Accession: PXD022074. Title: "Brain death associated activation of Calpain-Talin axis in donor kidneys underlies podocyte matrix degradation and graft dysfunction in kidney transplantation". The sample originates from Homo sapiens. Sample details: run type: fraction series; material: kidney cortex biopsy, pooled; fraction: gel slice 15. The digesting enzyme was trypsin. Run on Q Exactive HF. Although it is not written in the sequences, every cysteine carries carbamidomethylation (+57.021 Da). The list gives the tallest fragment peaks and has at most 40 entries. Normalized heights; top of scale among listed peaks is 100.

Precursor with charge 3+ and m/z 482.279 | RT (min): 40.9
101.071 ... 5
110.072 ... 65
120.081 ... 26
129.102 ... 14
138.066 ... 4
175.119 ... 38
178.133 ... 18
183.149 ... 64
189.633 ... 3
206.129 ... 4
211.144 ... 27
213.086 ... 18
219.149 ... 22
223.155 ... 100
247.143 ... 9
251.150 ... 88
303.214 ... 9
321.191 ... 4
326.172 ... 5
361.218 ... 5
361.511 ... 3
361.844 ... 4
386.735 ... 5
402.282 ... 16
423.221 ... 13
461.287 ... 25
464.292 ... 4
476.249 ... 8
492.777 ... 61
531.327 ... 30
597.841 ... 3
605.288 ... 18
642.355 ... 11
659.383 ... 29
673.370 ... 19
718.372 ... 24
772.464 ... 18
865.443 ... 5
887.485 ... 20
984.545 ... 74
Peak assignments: 223.155: a2+; 251.150: b2+; 984.545: y8+; 110.072: imm. H; 183.149: LP-CO internal; 492.777: y8++; 175.119: y1+; 531.327: y4+; 659.383: y5+; 211.144: LP internal; 461.287: b4+; 887.485: y7+; 673.370: b6+; 213.086: PD internal; 772.464: y6+; 402.282: y3+; 423.221: PLPD internal; 642.355: y5-NH3+; 303.214: y2+; 101.071: imm. Q; 386.735: y6++; 326.172: LPD internal; 321.191: y5-H2O++; 597.841: y10++
Putative IDs:
1. HLPLPDLQEVKR [99%]
Modified residues: none
Elemental formula: C65H109N19O18
Calculated mass: 1443.8198 Da
Explained intensity: 81%
Cleavages seen: 9 of 11
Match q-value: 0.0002